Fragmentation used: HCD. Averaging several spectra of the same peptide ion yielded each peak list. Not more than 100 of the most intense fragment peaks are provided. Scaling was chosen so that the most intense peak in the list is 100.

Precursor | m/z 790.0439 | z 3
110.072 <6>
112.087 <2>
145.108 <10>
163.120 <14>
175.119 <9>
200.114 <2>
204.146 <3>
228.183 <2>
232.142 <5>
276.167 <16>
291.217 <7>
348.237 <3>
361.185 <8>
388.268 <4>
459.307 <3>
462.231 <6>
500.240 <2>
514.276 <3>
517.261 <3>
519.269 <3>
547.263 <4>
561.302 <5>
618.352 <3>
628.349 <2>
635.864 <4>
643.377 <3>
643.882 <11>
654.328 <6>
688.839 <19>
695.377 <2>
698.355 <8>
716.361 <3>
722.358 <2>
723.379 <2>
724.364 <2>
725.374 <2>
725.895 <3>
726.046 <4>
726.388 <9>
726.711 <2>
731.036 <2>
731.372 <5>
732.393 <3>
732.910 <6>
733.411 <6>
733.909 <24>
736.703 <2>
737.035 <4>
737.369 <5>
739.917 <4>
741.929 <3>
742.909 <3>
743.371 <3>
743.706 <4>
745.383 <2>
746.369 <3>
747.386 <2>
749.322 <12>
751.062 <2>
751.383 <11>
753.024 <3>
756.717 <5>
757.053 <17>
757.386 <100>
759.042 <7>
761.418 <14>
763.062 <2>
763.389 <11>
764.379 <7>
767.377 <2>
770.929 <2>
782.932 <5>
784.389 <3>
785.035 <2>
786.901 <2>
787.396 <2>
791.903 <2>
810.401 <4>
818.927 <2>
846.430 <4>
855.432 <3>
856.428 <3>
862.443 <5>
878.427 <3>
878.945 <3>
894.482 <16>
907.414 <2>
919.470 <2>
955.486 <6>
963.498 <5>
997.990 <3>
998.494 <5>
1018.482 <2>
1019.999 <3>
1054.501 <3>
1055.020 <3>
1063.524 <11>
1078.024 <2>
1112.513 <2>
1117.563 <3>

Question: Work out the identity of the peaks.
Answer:
175.119  y1
276.167  y2
462.231  y4
561.302  y5
698.355  y6
894.482  y8
731.372  y11^2
810.401  y13^2
232.142  b1
361.185  b2
547.263  b3
749.322  b5
654.328  b9^2
963.498  y9-H3PO4
618.352  y10-H3PO4^2
722.358  y11-H2O^2
725.895  y12-H3PO4^2
761.418  y13-H3PO4^2
818.927  y14-H3PO4^2
862.443  y15-H3PO4^2
955.486  y16-H3PO4^2
1019.999  y17-H3PO4^2
688.839  b10-H3PO4^2
737.369  b11-H3PO4^2
786.901  b12-H3PO4^2
855.432  b13-H3PO4^2
997.990  b16-H3PO4^2
204.146  a1
519.269  a3
757.386  precursor-H3PO4^3
110.072  imm(H)
112.087  imm(R-NH3)
145.108  cleaved tag
787.396  b12-H3PO4^2 13C
998.494  b16-H3PO4^2 13C

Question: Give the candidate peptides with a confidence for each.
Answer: [iTRAQ4plex]-SEWSDASQK[iTRAQ4plex]S[Phospho]PVHVGETR
Assignment confidence: near certain

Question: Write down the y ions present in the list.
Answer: y1, y2, y4, y5, y6, y8, y11 and y13.

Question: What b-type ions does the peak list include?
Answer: b1, b2, b3, b5 and b9.

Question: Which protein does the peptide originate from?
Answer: Transcription intermediary factor 1-alpha (Trim24, Q64127), residues 803 to 820.

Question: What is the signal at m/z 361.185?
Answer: Ion: b2. m/z: 361.185. Corresponds to the first 2 residues (SE), charge 1+.